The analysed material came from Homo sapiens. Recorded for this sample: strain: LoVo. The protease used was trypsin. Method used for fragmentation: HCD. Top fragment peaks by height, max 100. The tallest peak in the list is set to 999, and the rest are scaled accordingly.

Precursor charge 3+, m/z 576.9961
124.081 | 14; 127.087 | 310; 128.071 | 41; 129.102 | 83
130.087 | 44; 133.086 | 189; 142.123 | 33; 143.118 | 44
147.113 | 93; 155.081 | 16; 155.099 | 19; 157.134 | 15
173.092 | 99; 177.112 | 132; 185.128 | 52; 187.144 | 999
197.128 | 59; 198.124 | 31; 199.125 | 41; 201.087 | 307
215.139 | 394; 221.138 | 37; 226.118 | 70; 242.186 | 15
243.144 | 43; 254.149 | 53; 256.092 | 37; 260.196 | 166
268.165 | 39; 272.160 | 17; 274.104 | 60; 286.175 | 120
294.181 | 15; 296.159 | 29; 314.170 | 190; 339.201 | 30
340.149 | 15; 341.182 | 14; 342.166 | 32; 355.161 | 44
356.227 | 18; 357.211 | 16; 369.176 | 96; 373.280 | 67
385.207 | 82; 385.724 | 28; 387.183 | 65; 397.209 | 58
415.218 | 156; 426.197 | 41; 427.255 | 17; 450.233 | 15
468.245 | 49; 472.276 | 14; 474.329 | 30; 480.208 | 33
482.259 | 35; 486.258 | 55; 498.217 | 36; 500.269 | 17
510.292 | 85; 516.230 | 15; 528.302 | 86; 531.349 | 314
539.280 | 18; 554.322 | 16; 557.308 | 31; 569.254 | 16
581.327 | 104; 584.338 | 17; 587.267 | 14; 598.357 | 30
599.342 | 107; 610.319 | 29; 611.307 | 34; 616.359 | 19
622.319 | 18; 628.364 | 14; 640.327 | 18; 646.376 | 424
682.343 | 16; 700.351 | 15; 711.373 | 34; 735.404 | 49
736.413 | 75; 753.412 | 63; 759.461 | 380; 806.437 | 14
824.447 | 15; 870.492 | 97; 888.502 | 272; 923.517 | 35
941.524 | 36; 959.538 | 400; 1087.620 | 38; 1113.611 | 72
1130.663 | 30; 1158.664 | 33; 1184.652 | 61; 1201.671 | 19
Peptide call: TLAEIAK[Carbamyl]AELDGTILK
Reliability: 99%
Modified residues: carbamylation on K7 | Chemical formula: C76H133N19O26 | Matched intensity: 73% | Protein match: Paraspeckle component 1 (PSPC1, Q8WXF1) | Location: 128-143 | Organism: Homo sapiens | Order taken from the database: T1-L2
Labelled peaks:
ion	m/z
y1-H2O	129.10
y1-NH3	130.09
y1	147.11
internal-LA-CO	157.13
internal-AE-CO	173.09
internal-LA	185.13
y3++	187.14
b2-H2O	197.13
internal-AE	201.09
b2	215.14
y2-H2O	242.19
internal-AK[Carbamyl]	243.14
internal-GTI-H2O	254.15
internal-DGT-H2O	256.09
y2	260.20
b3-H2O	268.17
internal-GTI	272.16
internal-DGT	274.10
b3	286.18
internal-LAE-H2O	296.16
internal-LAE	314.17
internal-IAK[Carbamyl]	356.23
y3	373.28
internal-AEIA	385.21
b7++	385.72
b4-H2O	397.21
b4	415.22
internal-LAEI	427.26
y4	474.33
b5-H2O	510.29
b5	528.30
y5	531.35
y10-NH3++	557.31
b6-H2O	581.33
b6	599.34
y6-H2O	628.36
y6	646.38
b7-NH3	753.41
y7	759.46
b8-NH3	824.45
y8-H2O	870.49
y8	888.50
y9-H2O	941.52
y9	959.54
y10-NH3	1113.61
y11-NH3	1184.65
y11	1201.67